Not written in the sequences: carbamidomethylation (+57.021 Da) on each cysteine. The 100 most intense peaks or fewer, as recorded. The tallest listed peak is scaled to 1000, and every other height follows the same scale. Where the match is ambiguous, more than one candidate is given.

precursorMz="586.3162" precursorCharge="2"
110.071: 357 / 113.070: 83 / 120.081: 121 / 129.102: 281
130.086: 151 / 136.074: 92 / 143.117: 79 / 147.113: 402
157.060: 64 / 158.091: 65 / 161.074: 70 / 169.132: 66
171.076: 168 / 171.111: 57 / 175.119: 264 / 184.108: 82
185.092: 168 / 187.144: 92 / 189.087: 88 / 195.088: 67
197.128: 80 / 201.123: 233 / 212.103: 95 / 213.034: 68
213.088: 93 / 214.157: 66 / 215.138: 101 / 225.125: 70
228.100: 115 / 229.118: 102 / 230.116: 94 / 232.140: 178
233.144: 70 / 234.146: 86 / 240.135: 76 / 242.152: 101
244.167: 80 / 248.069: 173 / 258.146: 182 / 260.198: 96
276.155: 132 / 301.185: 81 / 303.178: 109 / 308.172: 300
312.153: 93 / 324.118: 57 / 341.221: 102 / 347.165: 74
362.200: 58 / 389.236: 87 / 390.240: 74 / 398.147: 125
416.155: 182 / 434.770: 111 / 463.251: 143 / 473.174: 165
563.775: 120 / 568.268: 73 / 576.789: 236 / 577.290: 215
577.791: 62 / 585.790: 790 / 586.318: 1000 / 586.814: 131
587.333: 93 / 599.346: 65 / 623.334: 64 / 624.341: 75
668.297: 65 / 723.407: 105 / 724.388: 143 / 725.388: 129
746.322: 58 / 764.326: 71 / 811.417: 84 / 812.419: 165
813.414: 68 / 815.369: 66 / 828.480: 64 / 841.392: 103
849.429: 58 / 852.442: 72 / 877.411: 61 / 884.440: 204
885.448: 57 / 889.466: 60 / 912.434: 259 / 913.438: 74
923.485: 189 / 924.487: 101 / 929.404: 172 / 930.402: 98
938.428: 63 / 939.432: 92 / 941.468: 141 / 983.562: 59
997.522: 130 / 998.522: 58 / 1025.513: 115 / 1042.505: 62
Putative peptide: GMDLRPGNALK
Probability correct: 0.90
Modified residues: none
Molecular formula: C49H86N16O15S
Mass error: -0.1 ppm
Matched intensity: 26%
Fragment ions: 147.113 = y1, 260.198 = y2, 599.346 = y6, 434.770 = y8++, 983.562 = y9, 841.392 = b8, 912.434 = b9, 1025.513 = b10, 129.102 = y1-H2O, 130.086 = y1-NH3, 161.074 = a2, 884.440 = a9, 997.522 = a10, 586.318 = prec++, 586.814 = prec++ M+1, 885.448 = a9 M+1, 913.438 = b9 M+1, 998.522 = a10 M+1
Looks chimeric with: SCAEFLTQSK/2 at m/z 585.77, with 234.146 = y2, 248.069 = b2, 362.200 = y3, 463.251 = y4, 852.442 = y7, 923.485 = y8

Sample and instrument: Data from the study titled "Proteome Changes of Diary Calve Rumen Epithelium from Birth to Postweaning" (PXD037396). Species of origin: Bos taurus. Experimental condition: strain: Holstein; material: rumen epithelium. The proteins were cleaved with trypsin. The instrument was Q Exactive HF, and the fragmentation method was HCD.